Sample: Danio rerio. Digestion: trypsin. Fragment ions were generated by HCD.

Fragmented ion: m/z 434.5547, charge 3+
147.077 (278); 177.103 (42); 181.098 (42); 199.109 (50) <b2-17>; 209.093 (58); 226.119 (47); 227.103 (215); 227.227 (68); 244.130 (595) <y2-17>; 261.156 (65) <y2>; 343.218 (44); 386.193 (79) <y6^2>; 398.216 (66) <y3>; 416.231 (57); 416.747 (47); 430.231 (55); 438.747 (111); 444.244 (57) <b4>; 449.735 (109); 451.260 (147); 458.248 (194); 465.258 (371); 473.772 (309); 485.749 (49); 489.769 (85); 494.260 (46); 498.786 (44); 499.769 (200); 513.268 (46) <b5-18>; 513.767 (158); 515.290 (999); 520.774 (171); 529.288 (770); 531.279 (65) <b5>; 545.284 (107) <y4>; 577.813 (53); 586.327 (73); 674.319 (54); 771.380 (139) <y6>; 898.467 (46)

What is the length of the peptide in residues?
11 amino acid residues.

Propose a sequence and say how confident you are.
KSDLSPEFHNK
Match confidence: high

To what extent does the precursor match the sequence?
Calculated m/z: 434.5543; error: +0.8 ppm.

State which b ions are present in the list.
b4 and b5.

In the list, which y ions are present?
y2, y3, y4 and y6.